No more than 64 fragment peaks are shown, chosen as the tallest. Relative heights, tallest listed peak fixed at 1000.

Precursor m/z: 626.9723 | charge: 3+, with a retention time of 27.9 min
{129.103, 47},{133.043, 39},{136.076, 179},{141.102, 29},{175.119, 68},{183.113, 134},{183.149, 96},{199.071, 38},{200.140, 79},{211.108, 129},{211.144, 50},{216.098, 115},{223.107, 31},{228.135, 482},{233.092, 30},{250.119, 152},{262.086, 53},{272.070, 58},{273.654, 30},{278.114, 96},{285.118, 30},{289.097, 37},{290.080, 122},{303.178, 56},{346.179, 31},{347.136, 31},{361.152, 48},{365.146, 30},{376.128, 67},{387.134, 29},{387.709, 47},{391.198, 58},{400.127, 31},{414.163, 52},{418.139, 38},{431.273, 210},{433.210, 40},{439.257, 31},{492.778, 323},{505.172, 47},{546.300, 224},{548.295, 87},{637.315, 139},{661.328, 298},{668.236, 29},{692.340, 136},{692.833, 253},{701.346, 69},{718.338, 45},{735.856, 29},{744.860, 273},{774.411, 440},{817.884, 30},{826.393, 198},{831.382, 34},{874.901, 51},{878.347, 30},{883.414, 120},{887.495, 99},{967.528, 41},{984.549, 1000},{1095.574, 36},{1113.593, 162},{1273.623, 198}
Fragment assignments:
imm(C(cam)) 133.04
imm(Y) 136.08
y1 175.12
internal-PI-CO 183.15
a2 200.14
b2-NH3 211.11
internal-PI 211.14
internal-SQ 216.10
b2 228.14
internal-NY-CO 250.12
internal-C[Carbamidomethyl]E-CO 262.09
internal-C[Carbamidomethyl]E-H2O 272.07
y4^2+ 273.65
internal-NY 278.11
internal-QC[Carbamidomethyl] 289.10
internal-C[Carbamidomethyl]E 290.08
y2 303.18
internal-NYS-H2O 347.14
internal-NYS 365.15
internal-SQC[Carbamidomethyl] 376.13
internal-C[Carbamidomethyl]EP 387.13
y6^2+ 387.71
b3 391.20
internal-QC[Carbamidomethyl]E-H2O 400.13
internal-QC[Carbamidomethyl]E 418.14
y3 431.27
internal-PILD 439.26
y8^2+ 492.78
internal-SQC[Carbamidomethyl]E 505.17
y4 546.30
y9-H2O^2+ 548.30
y10^2+ 637.32
y5 661.33
y11-H2O^2+ 692.34
y11-NH3^2+ 692.83
y11^2+ 701.35
y12-H2O^2+ 735.86
y12^2+ 744.86
y6 774.41
y13-NH3^2+ 817.88
y13^2+ 826.39
y14-NH3^2+ 874.90
y14^2+ 883.41
y7 887.50
y8-NH3 967.53
y8 984.55
y9-H2O 1095.57
y9 1113.59
y10 1273.62
Likeliest peptide: INYSQC[Carbamidomethyl]EPILDDKQR - 99%
Mods: carbamidomethylation on C6
Chemical formula: C79H127N23O28S
Error: +0.5 ppm
Share of listed intensity explained: 91%
Bond coverage: 14 of 14
Precursor neutral mass: 1877.895 Da
Residues the ladder does not order: none

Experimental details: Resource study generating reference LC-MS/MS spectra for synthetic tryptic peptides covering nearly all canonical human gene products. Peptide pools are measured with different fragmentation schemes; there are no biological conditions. The spectra were recorded with HCD fragmentation. The peptides are synthetic standards.